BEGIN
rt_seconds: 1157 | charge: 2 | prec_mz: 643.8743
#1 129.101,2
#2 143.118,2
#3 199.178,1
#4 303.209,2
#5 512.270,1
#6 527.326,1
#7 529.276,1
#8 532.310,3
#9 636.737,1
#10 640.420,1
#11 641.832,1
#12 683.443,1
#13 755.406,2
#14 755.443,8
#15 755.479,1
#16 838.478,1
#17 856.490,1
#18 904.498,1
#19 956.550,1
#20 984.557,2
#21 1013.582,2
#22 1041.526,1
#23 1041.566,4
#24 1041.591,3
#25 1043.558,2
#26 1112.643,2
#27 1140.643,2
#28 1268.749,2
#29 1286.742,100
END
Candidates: {"IIRGSLDTQGVK": "99%"}
Mods: none
Molecular formula: C55H99N17O18
Calculated monoisotopic mass: 1285.7354 Da
Precursor error: -1.1 ppm
Explained intensity: 87%
Stretches of unproven order: I1-S5
Ion assignments: 532.310 -> y5, 527.326 -> b5, 640.420 -> b6 +L, 755.443 -> b7 +D, 856.490 -> b8 +T, 984.557 -> b9 +Q, 1041.566 -> b10 +G, 1140.643 -> b11 +V, 1043.558 -> y10-NH3, 838.478 -> b8-H2O, 199.178 -> a2, 956.550 -> a9, 1013.582 -> a10, 1112.643 -> a11, 1286.742 -> precursor

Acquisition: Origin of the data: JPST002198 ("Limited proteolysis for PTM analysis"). Protein cleavage by trypsin. MS/MS acquired on TripleTOF 5600.